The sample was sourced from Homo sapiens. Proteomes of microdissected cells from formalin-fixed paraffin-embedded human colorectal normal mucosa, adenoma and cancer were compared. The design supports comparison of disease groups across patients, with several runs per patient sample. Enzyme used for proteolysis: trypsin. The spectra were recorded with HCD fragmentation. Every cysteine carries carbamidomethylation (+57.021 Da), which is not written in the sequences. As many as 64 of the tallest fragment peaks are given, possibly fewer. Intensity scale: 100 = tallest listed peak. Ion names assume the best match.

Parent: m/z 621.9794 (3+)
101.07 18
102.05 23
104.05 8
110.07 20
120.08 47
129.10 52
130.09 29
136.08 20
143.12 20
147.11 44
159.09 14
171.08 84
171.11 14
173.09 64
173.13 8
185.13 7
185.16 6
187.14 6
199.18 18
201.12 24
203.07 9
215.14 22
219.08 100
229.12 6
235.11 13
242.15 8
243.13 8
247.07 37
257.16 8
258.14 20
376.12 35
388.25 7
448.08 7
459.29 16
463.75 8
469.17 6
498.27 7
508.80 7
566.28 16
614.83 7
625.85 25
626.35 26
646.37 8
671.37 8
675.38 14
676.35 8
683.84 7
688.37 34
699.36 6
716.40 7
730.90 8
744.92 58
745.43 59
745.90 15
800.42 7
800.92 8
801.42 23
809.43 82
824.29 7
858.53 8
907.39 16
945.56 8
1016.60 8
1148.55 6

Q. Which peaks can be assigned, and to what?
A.
147.11,y1+
388.25,y3+
459.29,y4+
716.40,y6+
614.83,y10++
688.37,y11++
744.92,y12++
809.43,y13++
247.07,b2+
376.12,b3+
907.39,b7+
1148.55,b9+
129.10,y1-H2O+
130.09,y1-NH3+
257.16,y2-H2O+
258.14,y2-NH3+
699.36,y6-NH3+
800.42,y13-H2O++
800.92,y13-NH3++
219.08,a2+
185.13,internal AL
201.12,internal DI-CO
215.14,internal EL-CO
229.12,internal DI
242.15,internal IQ
243.13,internal EL
101.07,Q immonium
102.05,E immonium
104.05,M immonium
120.08,F immonium

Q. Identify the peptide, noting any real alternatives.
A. {"DMELFRDIQEQALQK": "99%"}

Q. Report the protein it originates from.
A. Histone acetyltransferase KAT6A (KAT6A, Q92794), residues 481 to 495.

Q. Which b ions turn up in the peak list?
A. b2, b3, b7 and b9.

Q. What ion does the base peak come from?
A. Identity of m/z 219.08: a2+ - the first 2 residues (DM), charge 1+, minus CO.

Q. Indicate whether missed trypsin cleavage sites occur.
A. Missed cleavage count: 1; located after R6.